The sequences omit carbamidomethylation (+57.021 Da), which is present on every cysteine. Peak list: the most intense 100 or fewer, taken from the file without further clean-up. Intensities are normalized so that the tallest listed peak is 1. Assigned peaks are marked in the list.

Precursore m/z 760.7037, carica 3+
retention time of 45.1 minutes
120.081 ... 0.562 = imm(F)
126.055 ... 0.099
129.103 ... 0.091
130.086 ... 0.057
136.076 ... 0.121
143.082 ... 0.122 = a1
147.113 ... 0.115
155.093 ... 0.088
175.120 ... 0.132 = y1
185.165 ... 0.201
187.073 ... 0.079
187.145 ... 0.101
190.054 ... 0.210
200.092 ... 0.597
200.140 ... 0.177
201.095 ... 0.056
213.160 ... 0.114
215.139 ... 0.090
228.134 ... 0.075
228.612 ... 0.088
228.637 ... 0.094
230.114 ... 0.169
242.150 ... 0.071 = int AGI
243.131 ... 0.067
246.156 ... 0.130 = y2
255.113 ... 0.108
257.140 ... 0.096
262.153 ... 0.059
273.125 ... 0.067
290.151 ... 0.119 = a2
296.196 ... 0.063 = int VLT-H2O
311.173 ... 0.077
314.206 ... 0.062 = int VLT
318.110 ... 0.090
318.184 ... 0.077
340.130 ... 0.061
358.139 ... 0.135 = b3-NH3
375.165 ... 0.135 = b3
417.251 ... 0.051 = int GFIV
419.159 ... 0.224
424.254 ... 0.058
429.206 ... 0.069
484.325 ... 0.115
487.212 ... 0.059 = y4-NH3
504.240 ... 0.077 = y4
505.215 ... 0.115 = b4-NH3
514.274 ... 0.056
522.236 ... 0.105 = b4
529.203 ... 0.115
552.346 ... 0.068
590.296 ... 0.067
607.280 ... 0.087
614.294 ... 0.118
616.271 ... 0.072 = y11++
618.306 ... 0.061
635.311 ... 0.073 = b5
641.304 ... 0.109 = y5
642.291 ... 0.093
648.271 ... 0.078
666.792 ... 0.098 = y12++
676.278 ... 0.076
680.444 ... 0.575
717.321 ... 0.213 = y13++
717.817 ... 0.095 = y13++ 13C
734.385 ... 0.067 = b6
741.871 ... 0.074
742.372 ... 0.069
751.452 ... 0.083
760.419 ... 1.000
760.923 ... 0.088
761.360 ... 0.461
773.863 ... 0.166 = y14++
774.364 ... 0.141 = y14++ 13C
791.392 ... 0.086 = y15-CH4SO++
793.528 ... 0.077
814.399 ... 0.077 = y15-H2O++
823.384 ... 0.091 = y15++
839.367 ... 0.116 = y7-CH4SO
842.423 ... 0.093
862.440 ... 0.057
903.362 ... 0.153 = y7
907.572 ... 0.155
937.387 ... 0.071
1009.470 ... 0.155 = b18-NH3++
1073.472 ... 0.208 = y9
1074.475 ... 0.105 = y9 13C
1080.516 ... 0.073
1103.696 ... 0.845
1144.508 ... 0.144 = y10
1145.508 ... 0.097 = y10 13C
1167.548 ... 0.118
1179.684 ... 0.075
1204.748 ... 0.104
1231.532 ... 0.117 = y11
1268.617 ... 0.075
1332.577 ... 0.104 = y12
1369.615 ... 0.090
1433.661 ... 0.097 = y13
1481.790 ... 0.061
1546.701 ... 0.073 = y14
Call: (+42.01)-QFGFIVLTTSAGIM(+15.99)DHEEAR
Match probability: 90%
Modifications: acetylation on the N-terminus and oxidation on M14 | Elemental formula: C100H154N26O33S | Theoretical neutral mass: 2279.0892 Da | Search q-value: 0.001 | Protein match: Small ribosomal subunit protein uS8 (RPS15A, P62244) | Organism: Homo sapiens | Neutral mass: 2279.089 Da

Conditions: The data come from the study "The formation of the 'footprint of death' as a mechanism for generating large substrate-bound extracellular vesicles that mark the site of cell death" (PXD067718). The sample is from Homo sapiens. The study describes a substrate-bound membranous 'footprint of death' (FOOD) left by retracting apoptotic cells, which vesicularises into large extracellular vesicles. Label-free proteomics compared proteins in FOOD enriched in situ from A431 cells after apoptosis induction with proteins in apoptotic cells. Each sample was separated by gel electrophoresis into 10 bands analysed separately. The sample: strain: A431; treatment: BH3-mimetic cocktail (ABT-737 plus S63845); dose: 2.5 µM ABT-737, 0.5 µM S63845. Protease: trypsin. Fragmentation by HCD; spectra measured on Orbitrap Eclipse.